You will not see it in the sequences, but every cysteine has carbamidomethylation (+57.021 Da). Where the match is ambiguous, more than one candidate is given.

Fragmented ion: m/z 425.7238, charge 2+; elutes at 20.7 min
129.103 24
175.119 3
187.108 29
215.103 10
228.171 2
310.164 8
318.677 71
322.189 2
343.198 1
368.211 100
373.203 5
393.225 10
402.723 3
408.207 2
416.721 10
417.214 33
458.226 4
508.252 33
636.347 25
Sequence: DVKDAFR, 0.99
Chemical formula: C37H59N11O12
Monoisotopic mass: 849.4345 Da
Stretches of unproven order: none
Fragment matches: 175.119 y1 +R, 322.189 y2 +F, 393.225 y3 +A, 508.252 y4 +D, 636.347 y5 +K, 318.677 y5^2+, 368.211 y6^2+ +V, 215.103 b2 +DV, 343.198 b3 +K, 458.226 b4 +D, 310.164 y5-NH3^2+, 187.108 a2, 416.721 precursor-H2O^2+, 417.214 precursor-NH3^2+, 228.171 internal VK

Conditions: Recorded for this sample: run type: standard. Precursor fragmentation: HCD. Sample: chemically synthesised peptides.